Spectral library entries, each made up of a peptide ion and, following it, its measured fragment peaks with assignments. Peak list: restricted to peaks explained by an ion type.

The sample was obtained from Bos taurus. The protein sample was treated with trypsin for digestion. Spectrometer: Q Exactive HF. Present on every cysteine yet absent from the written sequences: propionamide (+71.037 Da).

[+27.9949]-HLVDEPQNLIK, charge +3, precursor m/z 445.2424
102.055 45 imm(E)
110.071 65 imm(H)
129.102 46 y(1)-H2O
130.087 70 y(1)-NH3
147.113 100 y(1)
166.062 35 b(1)
251.150 53 a(2)
260.196 52 y(2)
279.146 47 b(2)
348.205 14 y(6)-NH3 2+
356.721 28 y(6) 2+
465.243 20 a(4)
487.323 16 y(4)
493.240 58 b(4)
598.354 15 y(5)-NH3
604.275 19 b(5)-H2O
615.384 14 y(5)
712.433 32 y(6)
Match probability: 85%

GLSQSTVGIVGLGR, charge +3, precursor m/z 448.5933
143.118 43 a(2)
171.113 21 b(2)
175.118 8 y(1)
215.115 6 y(2)-NH3
232.140 10 y(2)
251.159 9 y(5) 2+
345.225 11 y(3)
402.246 100 y(4)
501.314 56 y(5)
614.404 8 y(6)
712.356 6 b(8)-H2O
Match probability: 99%

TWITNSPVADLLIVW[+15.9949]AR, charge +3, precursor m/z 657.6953
159.093 3 imm(W)
169.134 7 PV-CO internal
175.119 17 y(1)
197.129 4 PV internal
199.181 7 LL-CO internal
201.124 4 DL-CO internal
215.140 3 IT internal
227.176 4 LL internal
229.119 3 DL internal
246.156 5 y(2)
260.140 22 a(2)
268.167 4 PVA internal
284.160 3 SPV internal
288.135 37 b(2)
300.156 3 ADL internal
383.194 12 PVAD internal
401.219 9 b(3)
430.220 100 y(3)-H2O
448.231 13 y(3)
496.276 3 PVADL internal
502.269 4 b(4)
529.288 4 y(4)-H2O
547.299 37 y(4)
598.301 3 b(5)-H2O
609.362 3 PVADLL internal
616.306 3 b(5)
660.383 51 y(5)
685.327 12 b(6)-H2O
703.340 12 b(6)
773.468 35 y(6)
800.393 3 b(7)
886.554 8 y(7)
899.455 4 b(8)
1001.579 11 y(8)
1068.505 4 b(10)-NH3
1072.619 11 y(9)
1085.527 19 b(10)
1180.606 3 b(11)-H2O
1198.612 7 b(11)
1268.743 4 y(11)
Match probability: 90%